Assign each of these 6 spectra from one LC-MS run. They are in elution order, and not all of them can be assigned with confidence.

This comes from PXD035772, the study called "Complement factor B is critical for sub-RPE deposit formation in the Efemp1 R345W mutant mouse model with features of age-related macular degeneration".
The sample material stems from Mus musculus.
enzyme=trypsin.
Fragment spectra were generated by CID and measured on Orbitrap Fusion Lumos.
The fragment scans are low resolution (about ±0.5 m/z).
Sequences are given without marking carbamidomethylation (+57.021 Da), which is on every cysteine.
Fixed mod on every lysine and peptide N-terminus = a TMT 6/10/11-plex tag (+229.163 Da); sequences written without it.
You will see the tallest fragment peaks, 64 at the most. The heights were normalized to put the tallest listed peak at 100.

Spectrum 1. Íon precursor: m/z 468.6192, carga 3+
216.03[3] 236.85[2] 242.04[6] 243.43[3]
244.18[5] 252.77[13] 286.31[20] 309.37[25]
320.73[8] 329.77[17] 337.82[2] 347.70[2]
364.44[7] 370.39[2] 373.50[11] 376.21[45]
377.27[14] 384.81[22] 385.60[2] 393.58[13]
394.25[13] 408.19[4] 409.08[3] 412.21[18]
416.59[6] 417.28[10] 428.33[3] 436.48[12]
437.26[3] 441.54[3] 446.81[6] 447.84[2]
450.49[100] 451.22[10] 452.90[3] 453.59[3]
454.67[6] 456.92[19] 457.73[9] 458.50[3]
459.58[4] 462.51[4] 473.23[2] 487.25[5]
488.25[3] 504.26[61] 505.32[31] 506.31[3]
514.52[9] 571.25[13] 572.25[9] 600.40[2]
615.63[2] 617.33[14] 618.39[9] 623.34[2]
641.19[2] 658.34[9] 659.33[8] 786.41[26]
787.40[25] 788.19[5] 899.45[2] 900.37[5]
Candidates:
1) NQVSQLQK with an M+1 precursor (98%)
Peak labels: 450.49 b6^2; 504.26 y2; 376.21 y1; 786.41 b5; 309.37 y3^2; 384.81 b5-H2O^2; 286.31 b3^2; 329.77 b4^2; 617.33 y3; 377.27 y1+i; 571.25 b3; 393.58 b5^2; 252.77 y2^2; 373.50 y4^2; 514.52 b7^2; 658.34 b4; 487.25 y2-NH3; 600.40 y3-NH3; 899.45 b6

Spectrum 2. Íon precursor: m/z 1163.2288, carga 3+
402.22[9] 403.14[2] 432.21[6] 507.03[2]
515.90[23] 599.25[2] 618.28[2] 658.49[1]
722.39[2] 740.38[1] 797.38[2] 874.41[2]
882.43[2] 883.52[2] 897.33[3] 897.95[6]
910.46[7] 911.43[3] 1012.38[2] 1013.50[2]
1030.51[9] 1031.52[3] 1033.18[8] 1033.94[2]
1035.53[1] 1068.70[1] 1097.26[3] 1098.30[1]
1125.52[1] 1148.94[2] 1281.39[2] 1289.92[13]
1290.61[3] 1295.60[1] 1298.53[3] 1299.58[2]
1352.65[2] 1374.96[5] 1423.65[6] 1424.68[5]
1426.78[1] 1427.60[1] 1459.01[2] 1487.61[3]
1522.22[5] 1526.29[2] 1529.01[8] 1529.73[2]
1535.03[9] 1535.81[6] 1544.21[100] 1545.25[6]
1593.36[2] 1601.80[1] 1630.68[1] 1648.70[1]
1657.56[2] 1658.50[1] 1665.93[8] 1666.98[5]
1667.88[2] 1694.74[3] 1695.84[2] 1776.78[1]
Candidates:
1) GDP[Oxidation]GPAGLP[Oxidation]GSQGAP[Oxidation]GTPGPVGAP[Oxidation]GDAGQRGEP[Oxidation]GSR (45%)
2) GDP[Oxidation]GPAGLP[Oxidation]GSQGAP[Oxidation]GTP[Oxidation]GPVGAPGDAGQRGEP[Oxidation]GSR (25%)
Peak labels for the leading candidate: 1544.21 y34^2; 515.90 y10^2; 1289.92 y28^2; 402.22 b2; 1535.03 y34-H2O^2 or y34-NH3^2; 1030.51 y10; 1033.18 y22^2; 1529.01 b32^2; 910.46 b8; 1423.65 b14; 432.21 y4; 1424.68 b14+i; 1694.74 b17; 911.43 b8+i; 897.33 y19^2; 1031.52 y10+i; 1097.26 y24^2; 1298.53 y13-NH3; 1013.50 y10-NH3; 797.38 b7; 1657.56 b35^2; 882.43 a8; 1352.65 b13; 1695.84 b17+i; 618.28 y6; 403.14 b2+i; 1299.58 y13-NH3+i; 740.38 b6; 1295.60 b12

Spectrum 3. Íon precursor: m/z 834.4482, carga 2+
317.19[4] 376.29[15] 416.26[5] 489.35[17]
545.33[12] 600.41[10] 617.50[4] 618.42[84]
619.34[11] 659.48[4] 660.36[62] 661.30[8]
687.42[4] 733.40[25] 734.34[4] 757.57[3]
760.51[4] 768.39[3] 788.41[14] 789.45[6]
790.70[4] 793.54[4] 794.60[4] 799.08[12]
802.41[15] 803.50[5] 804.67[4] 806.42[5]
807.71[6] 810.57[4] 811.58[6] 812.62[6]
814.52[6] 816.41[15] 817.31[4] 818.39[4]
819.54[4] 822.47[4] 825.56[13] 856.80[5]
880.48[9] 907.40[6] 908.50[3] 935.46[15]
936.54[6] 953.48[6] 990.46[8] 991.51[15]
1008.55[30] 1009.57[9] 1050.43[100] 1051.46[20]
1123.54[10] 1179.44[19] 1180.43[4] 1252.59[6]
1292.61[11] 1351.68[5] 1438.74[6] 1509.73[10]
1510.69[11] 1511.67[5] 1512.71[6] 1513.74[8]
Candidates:
1) SVEDQFN[Deamidated]EIK (99%)
Peak labels: 1050.43 b7; 618.42 y3; 660.36 b4; 1008.55 y6; 733.40 y4; 1051.46 b7+i; 1179.44 b8; 489.35 y2; 376.29 y1; 935.46 b6; 991.51 y6-NH3; 788.41 b5; 825.56 precursor-H2O^2; 545.33 b3; 619.34 y3+i; 1292.61 b9; 600.41 y3-H2O; 1123.54 y7; 1009.57 y6+i; 880.48 y5; 661.30 b4+i; 990.46 y6-H2O; 1252.59 y8; 936.54 b6+i; 789.45 b5+i; 907.40 a6; 416.26 b2; 1351.68 y9; 734.34 y4+i; 1180.43 b8+i; 317.19 b1

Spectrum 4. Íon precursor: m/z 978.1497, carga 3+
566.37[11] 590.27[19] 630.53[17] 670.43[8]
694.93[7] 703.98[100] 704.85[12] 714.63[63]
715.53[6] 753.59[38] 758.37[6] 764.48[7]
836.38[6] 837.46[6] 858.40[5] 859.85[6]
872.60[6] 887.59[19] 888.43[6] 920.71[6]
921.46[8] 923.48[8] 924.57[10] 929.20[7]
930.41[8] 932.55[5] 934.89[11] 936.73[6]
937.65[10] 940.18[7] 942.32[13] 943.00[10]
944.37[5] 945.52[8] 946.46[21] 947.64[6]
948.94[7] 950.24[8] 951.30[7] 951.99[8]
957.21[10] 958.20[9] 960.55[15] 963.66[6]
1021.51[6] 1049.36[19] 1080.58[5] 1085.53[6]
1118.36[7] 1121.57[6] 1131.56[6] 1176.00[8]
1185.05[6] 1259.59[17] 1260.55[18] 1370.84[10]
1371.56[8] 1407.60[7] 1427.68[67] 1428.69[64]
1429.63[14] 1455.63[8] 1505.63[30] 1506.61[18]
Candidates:
1) SDASPAEDEQFVPAPLNVAETSSSVR (90%)
Peak labels: 703.98 b11^2; 1427.68 y14; 1428.69 y14+i; 714.63 y14^2; 753.59 b12^2; 1505.63 b12; 590.27 b4; 1049.36 y10 or b18^2; 1506.61 b12+i; 630.53 y12^2 or b10^2; 1259.59 y12; 942.32 b16^2; 566.37 b9^2; 1370.84 b25-H2O^2; 836.38 y8; 758.37 b6; 1131.56 b9

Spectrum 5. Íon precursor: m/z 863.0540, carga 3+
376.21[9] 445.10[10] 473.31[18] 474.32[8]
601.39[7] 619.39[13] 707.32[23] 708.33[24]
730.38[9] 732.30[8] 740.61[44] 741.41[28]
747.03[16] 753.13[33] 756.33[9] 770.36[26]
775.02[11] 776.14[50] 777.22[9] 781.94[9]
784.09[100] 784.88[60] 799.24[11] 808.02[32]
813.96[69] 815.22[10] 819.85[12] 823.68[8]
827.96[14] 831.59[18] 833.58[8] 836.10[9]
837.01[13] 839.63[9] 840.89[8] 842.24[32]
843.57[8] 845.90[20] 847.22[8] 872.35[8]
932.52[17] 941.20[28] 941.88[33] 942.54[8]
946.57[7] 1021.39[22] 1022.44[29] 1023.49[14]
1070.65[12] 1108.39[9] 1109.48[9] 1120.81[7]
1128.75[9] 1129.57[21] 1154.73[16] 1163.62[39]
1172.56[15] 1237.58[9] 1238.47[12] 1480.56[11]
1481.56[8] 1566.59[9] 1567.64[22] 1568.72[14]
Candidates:
1) EELETCM[Oxidation]VNQSPGCPDYSIL (85%)
Peak labels: 784.09 b11^2; 740.61 b10^2; 941.20 b14^2; 707.32 y6; 1021.39 y9; 831.59 b5; 775.02 b11-H2O^2; 1108.39 y10; 1566.59 b11; 730.38 b4; 1237.58 b8; 1128.75 b17^2; 823.68 b12-H2O^2; 601.39 b3

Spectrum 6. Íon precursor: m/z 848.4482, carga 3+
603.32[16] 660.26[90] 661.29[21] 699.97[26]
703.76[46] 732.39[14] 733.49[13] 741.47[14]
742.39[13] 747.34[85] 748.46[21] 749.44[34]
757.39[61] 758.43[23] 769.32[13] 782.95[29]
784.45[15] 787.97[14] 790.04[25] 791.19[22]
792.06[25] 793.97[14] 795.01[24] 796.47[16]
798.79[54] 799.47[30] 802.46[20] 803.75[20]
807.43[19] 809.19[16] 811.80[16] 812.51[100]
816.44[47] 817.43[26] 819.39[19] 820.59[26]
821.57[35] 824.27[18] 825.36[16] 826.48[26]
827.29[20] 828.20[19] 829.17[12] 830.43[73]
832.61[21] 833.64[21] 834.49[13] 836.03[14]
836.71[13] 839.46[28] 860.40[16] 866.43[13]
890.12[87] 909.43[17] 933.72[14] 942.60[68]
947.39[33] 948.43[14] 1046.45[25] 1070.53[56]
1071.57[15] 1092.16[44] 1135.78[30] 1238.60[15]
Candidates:
1) LLEATPDTPACVVSLSGNQSVR (90%)
Peak labels: 660.26 y6; 890.12 b15-H2O^2; 747.34 y7; 942.60 b16^2; 757.39 b5; 1070.53 b8; 798.79 b13^2; 1092.16 b19^2; 749.44 b12^2; 947.39 y9; 1135.78 b20^2; 699.97 b11^2; 826.48 a6; 1046.45 y10; 758.43 b5+i; 661.29 y6+i; 748.46 y7+i; 860.40 y8; 603.32 y5; 1071.57 b8+i; 1238.60 b10; 787.97 y15^2; 948.43 y9+i